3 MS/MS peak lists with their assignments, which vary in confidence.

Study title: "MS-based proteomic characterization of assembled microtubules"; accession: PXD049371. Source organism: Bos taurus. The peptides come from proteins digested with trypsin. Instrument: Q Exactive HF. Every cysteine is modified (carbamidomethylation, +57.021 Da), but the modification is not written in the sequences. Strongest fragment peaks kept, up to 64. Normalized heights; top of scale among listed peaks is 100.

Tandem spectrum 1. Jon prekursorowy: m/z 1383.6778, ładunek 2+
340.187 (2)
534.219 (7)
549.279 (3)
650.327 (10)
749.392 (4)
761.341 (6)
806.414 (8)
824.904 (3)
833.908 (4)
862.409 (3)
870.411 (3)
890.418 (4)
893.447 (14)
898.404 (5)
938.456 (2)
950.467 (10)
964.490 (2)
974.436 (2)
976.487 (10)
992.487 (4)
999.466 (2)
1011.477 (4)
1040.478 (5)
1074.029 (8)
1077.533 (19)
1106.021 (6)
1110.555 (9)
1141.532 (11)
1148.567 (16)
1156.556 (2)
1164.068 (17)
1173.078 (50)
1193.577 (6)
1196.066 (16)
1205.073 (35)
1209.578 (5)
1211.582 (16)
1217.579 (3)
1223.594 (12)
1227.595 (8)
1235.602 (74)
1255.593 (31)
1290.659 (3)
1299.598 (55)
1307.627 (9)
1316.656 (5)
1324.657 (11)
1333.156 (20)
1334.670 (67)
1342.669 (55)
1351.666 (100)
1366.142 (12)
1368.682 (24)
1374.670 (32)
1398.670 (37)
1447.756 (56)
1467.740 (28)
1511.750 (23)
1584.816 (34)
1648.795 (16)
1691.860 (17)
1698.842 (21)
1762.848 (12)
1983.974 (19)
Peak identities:
b3-H2O	340.187
PTYGD internal	534.219
y4	549.279
y5	650.327
y6	749.392
y7	806.414
y15(2+)	824.904
y8	893.447
y17(2+)	938.456
y9-CH4SO	976.487
y9	1040.478
y20-CH4SO(2+)	1074.029
y10-CH4SO	1077.533
y20(2+)	1106.021
y10	1141.532
y11-CH4SO	1148.567
y21(2+)	1156.556
y22-CH4SO(2+)	1173.078
y22-H2O(2+)	1196.066
y22(2+)	1205.073
a11	1227.595
y12-CH4SO	1235.602
b11	1255.593
y12	1299.598
y13-CH4SO	1334.670
b12-NH3	1351.666
b12	1368.682
p-H2O(2+)	1374.670
y13	1398.670
y14-CH4SO	1447.756
b13	1467.740
y14	1511.750
y15-CH4SO	1584.816
y15	1648.795
y16-CH4SO	1698.842
y16	1762.848
y19-CH4SO	1983.974
Call: [Acetyl]-LTTPTYGDLNHLVSATM[Oxidation]SGVTTCLR (confidence 0.99)
Mods: acetylation on the N-terminus and oxidation on M17
Theoretical neutral mass: 2765.3364 Da
Precursor mass error: +1.7 ppm
Matched intensity: 78%
Residues whose order the peaks leave open: L1-T3, Y6-D8, S14-A15, T22-R25

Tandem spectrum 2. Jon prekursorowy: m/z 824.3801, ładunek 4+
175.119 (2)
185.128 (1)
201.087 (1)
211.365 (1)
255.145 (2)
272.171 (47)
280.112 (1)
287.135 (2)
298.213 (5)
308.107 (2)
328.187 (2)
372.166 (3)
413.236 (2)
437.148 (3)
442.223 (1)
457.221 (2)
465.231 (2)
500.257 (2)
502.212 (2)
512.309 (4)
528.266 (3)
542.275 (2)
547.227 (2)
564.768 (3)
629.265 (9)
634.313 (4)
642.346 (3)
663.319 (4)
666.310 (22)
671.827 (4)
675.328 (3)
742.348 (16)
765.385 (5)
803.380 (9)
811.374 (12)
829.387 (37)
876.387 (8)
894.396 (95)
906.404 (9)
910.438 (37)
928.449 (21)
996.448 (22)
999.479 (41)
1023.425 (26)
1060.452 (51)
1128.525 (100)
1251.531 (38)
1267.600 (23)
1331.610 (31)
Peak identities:
y1	175.119
AE internal	201.087
y2-NH3	255.145
y2	272.171
CF-CO internal	280.112
TNA internal	287.135
CF internal	308.107
b3	372.166
VAEI internal	413.236
CFE internal	437.148
y4	547.227
b10(2+)	564.768
b5	629.265
y11-CH4SO(2+)	634.313
b12-NH3(2+)	663.319
y11(2+)	666.310
b12(2+)	671.827
y5	675.328
b6	742.348
b7-H2O	811.374
b7	829.387
b8-H2O	910.438
b8	928.449
b9	999.479
b10	1128.525
y11	1331.610
Call: AYHEQLSVAEITNACFEPANQM[Oxidation]VKCDPR (confidence 0.90)
Mods: oxidation on M22
Theoretical neutral mass: 3293.4904 Da
Precursor mass error: +0.3 ppm
Matched intensity: 57%
Residues whose order the peaks leave open: A1-H3, E4-Q5, I11-T12, N13-E17, P18-V23, C25-D26

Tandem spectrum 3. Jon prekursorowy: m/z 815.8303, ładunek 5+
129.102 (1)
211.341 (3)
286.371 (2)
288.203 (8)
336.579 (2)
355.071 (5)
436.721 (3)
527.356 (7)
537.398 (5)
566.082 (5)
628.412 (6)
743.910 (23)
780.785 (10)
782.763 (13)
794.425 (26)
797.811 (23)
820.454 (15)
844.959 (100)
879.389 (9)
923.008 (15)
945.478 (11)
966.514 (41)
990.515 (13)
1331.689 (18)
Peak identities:
y2	288.203
b5	527.356
b6	628.412
y13(2+)	743.910
y14(2+)	794.425
y15(2+)	844.959
y17(2+)	923.008
y18(2+)	966.514
b19-NH3(2+)	990.515
Call: TLKLATPTYGDLNHLVSATM[Oxidation]SGVTTSLRFPGQLNADLR (confidence 0.60)